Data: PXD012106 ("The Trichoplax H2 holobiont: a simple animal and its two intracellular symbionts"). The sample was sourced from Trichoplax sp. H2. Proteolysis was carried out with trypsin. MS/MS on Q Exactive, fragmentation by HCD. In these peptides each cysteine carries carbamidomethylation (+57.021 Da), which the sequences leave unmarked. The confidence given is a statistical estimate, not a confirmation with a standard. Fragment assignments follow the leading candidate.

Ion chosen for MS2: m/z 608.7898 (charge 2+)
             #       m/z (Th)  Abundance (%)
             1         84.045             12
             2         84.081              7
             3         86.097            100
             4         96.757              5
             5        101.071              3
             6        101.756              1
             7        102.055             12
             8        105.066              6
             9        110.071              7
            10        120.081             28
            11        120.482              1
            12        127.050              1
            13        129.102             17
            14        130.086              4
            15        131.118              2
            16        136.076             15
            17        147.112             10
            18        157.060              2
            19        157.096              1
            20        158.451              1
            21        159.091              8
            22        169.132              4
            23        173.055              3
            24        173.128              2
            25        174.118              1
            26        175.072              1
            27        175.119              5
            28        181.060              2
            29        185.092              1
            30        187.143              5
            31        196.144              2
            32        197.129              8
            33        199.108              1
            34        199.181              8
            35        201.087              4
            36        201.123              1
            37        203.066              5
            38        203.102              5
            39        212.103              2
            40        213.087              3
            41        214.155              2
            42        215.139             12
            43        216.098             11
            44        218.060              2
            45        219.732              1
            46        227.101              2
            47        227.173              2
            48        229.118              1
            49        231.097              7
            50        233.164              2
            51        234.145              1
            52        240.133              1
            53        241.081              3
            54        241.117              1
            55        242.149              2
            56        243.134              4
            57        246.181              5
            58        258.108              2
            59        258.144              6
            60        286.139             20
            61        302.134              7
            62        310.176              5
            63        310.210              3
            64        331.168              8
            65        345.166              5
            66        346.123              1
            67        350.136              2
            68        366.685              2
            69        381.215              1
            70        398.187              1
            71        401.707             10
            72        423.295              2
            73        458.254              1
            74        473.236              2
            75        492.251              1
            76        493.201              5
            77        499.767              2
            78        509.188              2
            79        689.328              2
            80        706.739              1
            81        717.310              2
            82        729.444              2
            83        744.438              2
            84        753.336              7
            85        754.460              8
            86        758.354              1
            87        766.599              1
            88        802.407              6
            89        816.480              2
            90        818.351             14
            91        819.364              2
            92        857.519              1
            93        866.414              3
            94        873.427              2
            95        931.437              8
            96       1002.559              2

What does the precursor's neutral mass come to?
M = (m/z − 1.00728) × 2 = 1215.565 Da.

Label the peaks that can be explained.
imm E-H2O = 84.045; imm K-NH3 = 84.081; imm L/I = 86.097; imm E = 102.055; y1-H2O = 129.102; y1-NH3 = 130.086; imm Y = 136.076; y1 = 147.112; b2 = 173.055; a3 = 258.144; b3 = 286.139; y2 = 310.176; internal TED = 346.123; b4-H2O = 381.215; y3 = 473.236; internal TEDY = 509.188; y5 = 717.310; y6 = 818.351; y7 = 931.437

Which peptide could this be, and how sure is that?
1. DGLITEDYYK (confident)

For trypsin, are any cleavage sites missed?
It has none.